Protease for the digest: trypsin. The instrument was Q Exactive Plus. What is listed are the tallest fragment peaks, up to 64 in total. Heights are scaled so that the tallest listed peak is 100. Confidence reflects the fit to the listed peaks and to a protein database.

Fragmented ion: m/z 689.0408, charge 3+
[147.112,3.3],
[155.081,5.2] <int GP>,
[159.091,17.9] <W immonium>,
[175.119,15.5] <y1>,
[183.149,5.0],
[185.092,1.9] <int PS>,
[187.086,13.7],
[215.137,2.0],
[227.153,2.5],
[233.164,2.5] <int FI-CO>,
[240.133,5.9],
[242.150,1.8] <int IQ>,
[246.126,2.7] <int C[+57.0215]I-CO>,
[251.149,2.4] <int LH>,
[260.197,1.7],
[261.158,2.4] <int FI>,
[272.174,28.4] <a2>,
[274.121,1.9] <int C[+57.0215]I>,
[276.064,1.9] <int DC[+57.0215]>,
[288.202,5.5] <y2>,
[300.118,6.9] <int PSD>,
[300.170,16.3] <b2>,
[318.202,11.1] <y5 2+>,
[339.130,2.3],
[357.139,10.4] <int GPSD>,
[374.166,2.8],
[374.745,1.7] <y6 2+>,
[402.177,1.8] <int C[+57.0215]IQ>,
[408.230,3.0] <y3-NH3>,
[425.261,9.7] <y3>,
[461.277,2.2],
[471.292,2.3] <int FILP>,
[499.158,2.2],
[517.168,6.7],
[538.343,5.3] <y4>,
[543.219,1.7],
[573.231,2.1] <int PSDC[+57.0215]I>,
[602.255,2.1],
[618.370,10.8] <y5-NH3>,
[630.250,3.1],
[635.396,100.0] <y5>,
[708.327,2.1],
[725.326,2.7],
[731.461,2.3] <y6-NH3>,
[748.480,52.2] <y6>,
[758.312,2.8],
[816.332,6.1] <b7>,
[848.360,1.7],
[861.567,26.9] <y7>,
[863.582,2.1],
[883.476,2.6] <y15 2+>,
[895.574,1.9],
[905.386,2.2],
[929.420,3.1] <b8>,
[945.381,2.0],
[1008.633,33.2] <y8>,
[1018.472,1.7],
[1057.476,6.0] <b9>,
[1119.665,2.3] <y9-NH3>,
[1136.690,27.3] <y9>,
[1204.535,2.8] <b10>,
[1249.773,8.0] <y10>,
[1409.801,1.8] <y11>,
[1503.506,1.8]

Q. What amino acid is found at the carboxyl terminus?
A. That is arginine (R).

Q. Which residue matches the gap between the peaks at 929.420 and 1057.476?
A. The gap amounts to 128.056; the matching residue is glutamine (Q) at residue mass 128.059.

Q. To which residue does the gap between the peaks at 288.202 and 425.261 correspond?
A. A residue mass of 137.059, that of histidine (H), matches the observed gap of 137.059.

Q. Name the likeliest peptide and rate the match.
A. LWGPSDC[+57.0215]IQFILPLHLR
Probability correct: 99%

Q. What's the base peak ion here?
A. The peak at m/z 635.396 comes from y5, that is, the last 5 residues (PLHLR), charge 1+.